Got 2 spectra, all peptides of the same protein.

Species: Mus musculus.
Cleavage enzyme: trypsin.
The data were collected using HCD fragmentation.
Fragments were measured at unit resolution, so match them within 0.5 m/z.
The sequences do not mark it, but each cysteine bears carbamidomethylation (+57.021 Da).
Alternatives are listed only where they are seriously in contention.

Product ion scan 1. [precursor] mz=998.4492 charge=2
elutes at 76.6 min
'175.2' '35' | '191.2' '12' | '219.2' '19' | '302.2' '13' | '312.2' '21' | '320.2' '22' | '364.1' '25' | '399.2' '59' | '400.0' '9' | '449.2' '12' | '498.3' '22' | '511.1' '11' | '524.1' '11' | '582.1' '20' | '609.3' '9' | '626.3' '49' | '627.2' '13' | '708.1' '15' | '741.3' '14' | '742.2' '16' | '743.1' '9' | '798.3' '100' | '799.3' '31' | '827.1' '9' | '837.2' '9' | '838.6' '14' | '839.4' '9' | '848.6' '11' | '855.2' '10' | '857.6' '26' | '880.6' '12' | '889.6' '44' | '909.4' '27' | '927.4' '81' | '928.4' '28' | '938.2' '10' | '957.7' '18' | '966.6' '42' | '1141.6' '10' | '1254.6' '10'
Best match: AFTM[Oxidation]DCITLEGDQVSHR
Assignment confidence: secure
Not ruled out: nothing close
Peak annotations:
'175.2' '35' "y1" | '191.2' '12' "a2" | '219.2' '19' "b2" | '302.2' '13' "b3-H2O" | '312.2' '21' "y2" | '320.2' '22' "b3" | '364.1' '25' "unknown" | '399.2' '59' "y3" | '400.0' '9' "y3 isotope" | '449.2' '12' "b4-H2O" | '498.3' '22' "y4" | '511.1' '11' "unknown" | '524.1' '11' "unknown" | '582.1' '20' "b5" | '609.3' '9' "y5-NH3" | '626.3' '49' "y5" | '627.2' '13' "y5 isotope" | '708.1' '15' "y12++" | '741.3' '14' "y6" | '742.2' '16' "b6" | '743.1' '9' "b6 isotope" | '798.3' '100' "y7" | '799.3' '31' "y7 isotope" | '827.1' '9' "unknown" | '837.2' '9' "b7-H2O" | '838.6' '14' "unknown" | '839.4' '9' "unknown" | '848.6' '11' "unknown" | '855.2' '10' "b7" | '857.6' '26' "unknown" | '880.6' '12' "unknown" | '889.6' '44' "y15++" | '909.4' '27' "y8-H2O" | '927.4' '81' "y8" | '928.4' '28' "y8 isotope" | '938.2' '10' "unknown" | '957.7' '18' "unknown" | '966.6' '42' "unknown" | '1141.6' '10' "y10" | '1254.6' '10' "y11"

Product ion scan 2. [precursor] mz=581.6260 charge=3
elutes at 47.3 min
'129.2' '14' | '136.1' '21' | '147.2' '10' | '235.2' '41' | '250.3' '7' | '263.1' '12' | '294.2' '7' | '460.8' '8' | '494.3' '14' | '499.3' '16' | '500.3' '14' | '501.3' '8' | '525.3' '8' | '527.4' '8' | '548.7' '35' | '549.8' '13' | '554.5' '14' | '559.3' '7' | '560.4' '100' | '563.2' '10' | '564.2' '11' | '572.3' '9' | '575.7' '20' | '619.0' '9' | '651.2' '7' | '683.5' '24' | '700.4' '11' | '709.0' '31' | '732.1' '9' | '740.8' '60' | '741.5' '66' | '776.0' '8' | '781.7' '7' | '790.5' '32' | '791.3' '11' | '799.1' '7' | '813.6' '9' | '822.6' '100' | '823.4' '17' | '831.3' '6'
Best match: VYDERKEESISLM[Oxidation]K
Assignment confidence: secure
Not ruled out: nothing close
Peak annotations:
'129.2' '14' "unknown" | '136.1' '21' "imm Y" | '147.2' '10' "y1" | '235.2' '41' "a2" | '250.3' '7' "unknown" | '263.1' '12' "b2" | '294.2' '7' "y2" | '460.8' '8' "b7++" | '494.3' '14' "y4" | '499.3' '16' "unknown" | '500.3' '14' "unknown" | '501.3' '8' "unknown" | '525.3' '8' "b8++" | '527.4' '8' "unknown" | '548.7' '35' "y13+++" | '549.8' '13' "unknown" | '554.5' '14' "unknown" | '559.3' '7' "unknown" | '560.4' '100' "unknown" | '563.2' '10' "unknown" | '564.2' '11' "unknown" | '572.3' '9' "unknown" | '575.7' '20' "parent-H2O+++" | '619.0' '9' "y10++" | '651.2' '7' "unknown" | '683.5' '24' "y11++" | '700.4' '11' "unknown" | '709.0' '31' "unknown" | '732.1' '9' "y12-H2O++" | '740.8' '60' "y12++" | '741.5' '66' "unknown" | '776.0' '8' "unknown" | '781.7' '7' "unknown" | '790.5' '32' "unknown" | '791.3' '11' "unknown" | '799.1' '7' "b13++" | '813.6' '9' "y13-H2O++" | '822.6' '100' "y13++" | '823.4' '17' "unknown" | '831.3' '6' "unknown"

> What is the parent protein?
Structural maintenance of chromosomes protein 3 (Smc3, Q9CW03).

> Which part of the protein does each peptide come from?
VYDERKEESISLMK (167-180), AFTMDCITLEGDQVSHR (645-661).

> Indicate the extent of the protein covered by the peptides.
A total of 31 of 1217 residues (3%).